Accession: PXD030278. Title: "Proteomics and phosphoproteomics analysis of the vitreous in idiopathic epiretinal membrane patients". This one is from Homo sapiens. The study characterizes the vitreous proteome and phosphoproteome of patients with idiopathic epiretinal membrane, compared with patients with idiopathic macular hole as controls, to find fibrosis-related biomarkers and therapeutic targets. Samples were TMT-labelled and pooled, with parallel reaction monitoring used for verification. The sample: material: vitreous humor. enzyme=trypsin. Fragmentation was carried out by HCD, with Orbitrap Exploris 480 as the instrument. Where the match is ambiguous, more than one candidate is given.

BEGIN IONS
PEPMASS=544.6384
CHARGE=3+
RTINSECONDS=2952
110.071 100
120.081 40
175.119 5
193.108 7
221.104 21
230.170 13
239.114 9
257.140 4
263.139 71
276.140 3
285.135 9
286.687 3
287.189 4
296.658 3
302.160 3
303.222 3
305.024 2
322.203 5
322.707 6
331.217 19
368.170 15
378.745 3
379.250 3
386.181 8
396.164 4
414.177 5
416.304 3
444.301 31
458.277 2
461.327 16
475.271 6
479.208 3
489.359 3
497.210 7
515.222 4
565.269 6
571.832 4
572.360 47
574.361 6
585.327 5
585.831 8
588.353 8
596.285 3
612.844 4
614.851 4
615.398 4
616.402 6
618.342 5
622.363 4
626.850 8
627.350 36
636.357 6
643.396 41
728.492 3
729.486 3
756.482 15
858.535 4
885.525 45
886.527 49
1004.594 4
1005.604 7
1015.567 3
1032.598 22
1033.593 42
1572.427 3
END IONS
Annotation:
- 263.139: y2
- 331.217: b1
- 444.301: b2
- 572.360: b3
- 643.396: b4
- 756.482: b5
- 885.525: b6
- 1032.598: b7
- 585.327: b8^2+
- 1015.567: b7-17
- 626.850: b9-18^2+
- 303.222: a1
- 416.304: a2
- 615.398: a4
- 1004.594: a7
- 221.104: HT-18 internal
- 239.114: HT internal
- 257.140: FH-28 internal
- 285.135: FH internal
- 368.170: FHT-18 internal
- 386.181: FHT internal
- 396.164: EFH-18 internal
- 414.177: EFH internal
- 515.222: EFHT internal
- 110.071: imm. H
- 120.081: imm. F
- 230.170: cleaved tag
- 585.831: b8^2+ 13C
- 886.527: b6 13C
Peptide matches:
1. (tmt)-TLQALEFHTVPF | firm
Elemental formula: C75[13C]4H119N16[15N]O20 | Precursor mass error: +0.7 ppm | Bond coverage: 9 of 11 | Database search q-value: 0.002 | Organism: Homo sapiens | Measured neutral mass: 1630.893 Da | Termini: one end was not made by the enzyme | Order not shown by the fragments: T9-V10, P11-F12